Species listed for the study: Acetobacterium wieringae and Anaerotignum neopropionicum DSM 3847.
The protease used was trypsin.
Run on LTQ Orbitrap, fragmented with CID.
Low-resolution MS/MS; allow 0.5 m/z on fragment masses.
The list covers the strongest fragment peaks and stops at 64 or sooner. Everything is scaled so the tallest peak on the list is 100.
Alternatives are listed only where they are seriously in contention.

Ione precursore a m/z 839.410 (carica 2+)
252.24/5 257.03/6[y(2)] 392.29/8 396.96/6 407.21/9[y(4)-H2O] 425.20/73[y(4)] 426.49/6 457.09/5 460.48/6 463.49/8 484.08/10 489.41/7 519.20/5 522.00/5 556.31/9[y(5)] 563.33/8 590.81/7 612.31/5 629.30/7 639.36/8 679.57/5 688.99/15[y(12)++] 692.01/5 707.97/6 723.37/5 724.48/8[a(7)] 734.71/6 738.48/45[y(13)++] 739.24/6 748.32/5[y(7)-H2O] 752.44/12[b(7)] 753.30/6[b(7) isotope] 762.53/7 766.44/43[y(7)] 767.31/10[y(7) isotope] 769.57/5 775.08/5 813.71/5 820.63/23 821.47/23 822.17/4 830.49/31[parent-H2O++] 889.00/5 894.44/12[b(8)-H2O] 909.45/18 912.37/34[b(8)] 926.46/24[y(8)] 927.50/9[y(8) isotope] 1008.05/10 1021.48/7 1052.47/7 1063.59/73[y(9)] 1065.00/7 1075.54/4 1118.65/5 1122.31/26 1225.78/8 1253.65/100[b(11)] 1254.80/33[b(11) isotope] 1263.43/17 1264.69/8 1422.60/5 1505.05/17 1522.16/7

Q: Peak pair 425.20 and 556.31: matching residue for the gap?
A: A gap of 131.11 fits methionine (M), residue mass 131.04.

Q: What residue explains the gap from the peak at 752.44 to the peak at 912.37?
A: The gap amounts to 159.93; the matching residue is cysteine (C) with carbamidomethylation at residue mass 160.03.

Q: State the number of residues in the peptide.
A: Peptide length = 15 residues.

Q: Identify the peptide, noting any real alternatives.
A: SDVISLHC[+57.0215]PLMPATH, 0.99

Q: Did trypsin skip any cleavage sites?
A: No site was missed.